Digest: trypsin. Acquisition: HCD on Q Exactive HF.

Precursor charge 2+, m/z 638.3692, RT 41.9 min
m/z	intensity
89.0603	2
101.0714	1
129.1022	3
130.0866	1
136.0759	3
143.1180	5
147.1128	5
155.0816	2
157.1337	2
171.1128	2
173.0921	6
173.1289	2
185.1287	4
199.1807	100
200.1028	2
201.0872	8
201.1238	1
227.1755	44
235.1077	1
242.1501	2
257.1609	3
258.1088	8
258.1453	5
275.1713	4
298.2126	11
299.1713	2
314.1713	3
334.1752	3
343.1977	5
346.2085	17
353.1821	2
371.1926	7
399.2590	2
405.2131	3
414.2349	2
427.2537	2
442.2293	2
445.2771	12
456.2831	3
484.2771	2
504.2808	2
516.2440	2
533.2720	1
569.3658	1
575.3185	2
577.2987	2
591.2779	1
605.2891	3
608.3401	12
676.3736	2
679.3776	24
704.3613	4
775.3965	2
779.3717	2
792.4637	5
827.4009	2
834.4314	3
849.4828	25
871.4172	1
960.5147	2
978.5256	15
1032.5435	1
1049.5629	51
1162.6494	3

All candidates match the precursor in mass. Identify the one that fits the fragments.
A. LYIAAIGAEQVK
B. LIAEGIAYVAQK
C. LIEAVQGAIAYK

B: LIAEGIAYVAQK.

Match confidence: 99%
Peaks accounted for:
a(2) 199.1807
y(10) 1049.5629
b(2) 227.1755
y(8) 849.4828
y(6) 679.3776
y(3) 346.2085
y(9) 978.5256
y(4) 445.2771
y(5) 608.3401
b(3) 298.2126
internal AE 201.0872
internal AEG 258.1088
internal IAEG 371.1926
internal AE-28 173.0921
y(7) 792.4637
y(1) 147.1128
y(2)-17 258.1453
internal GI-28 143.1180
y(2) 275.1713
internal IA 185.1287
a(5) 456.2831
internal IAE 314.1713
internal GIAY 405.2131
y(2)-18 257.1609
y(1)-18 129.1022
y(11) 1162.6494
internal AYV 334.1752
immonium Y 136.0759
internal GI 171.1128
b(5) 484.2771
internal IA-28 157.1337
b(4) 427.2537
internal AQ 200.1028
a(4) 399.2590
y(9)-18 960.5147
internal VAQ 299.1713
internal GIA 242.1501
y(1)-17 130.0866
immonium Q 101.0714
y(10)-17 1032.5435
internal AY 235.1077